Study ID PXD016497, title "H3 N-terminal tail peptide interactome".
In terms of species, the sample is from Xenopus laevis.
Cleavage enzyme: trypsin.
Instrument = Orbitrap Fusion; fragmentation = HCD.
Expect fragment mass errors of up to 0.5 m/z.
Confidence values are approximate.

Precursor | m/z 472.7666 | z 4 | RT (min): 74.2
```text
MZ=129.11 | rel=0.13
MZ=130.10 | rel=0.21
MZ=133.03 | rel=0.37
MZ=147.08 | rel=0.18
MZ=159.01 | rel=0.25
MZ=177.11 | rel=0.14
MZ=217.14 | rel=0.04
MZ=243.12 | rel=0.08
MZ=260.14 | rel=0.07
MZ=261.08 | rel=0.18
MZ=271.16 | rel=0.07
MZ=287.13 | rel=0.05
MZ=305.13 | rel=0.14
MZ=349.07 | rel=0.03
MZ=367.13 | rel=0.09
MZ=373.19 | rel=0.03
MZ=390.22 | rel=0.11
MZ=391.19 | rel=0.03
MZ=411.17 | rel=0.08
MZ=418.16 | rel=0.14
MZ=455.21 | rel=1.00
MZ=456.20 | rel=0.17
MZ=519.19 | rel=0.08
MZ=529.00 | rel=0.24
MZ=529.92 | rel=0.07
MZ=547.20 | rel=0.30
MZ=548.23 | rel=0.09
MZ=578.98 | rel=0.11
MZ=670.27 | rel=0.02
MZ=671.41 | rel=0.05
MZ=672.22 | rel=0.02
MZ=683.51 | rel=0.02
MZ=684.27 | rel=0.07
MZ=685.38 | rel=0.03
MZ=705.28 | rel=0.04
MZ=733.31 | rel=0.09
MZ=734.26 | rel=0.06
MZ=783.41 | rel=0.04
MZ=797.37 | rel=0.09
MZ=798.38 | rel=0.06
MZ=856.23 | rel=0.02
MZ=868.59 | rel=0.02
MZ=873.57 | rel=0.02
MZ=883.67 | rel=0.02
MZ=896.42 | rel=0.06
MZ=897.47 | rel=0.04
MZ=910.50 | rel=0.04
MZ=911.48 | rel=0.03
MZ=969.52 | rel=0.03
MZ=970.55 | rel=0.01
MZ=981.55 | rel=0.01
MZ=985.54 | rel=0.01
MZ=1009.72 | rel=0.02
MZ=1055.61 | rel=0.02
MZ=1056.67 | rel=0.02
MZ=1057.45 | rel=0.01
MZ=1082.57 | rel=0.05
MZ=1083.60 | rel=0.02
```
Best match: RNFEWVADRVELLLK
Confidence: high, 99%
Modified residues: none
Calculated monoisotopic mass: 1887.0367 Da
Precursor mass error: +0.3 ppm
Bond coverage: 9 of 14
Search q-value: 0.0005
Stretches of unproven order: R1-N2, D8-L12
Peak labels: 147.08: y1 | 260.14: y2 | 373.19: y3 | 985.54: y8 | 1056.67: y9 | 529.00: y9^2 | 671.41: y11^2 | 271.16: b2 | 418.16: b3 | 547.20: b4 | 733.31: b5 | 367.13: b5^2 | 130.10: y1-NH3 | 390.22: a3 | 519.19: a4 | 705.28: a5 | 129.11: a1 or y1-H2O | 159.01: Imm-W | 548.23: b4 iso1 | 734.26: b5 iso1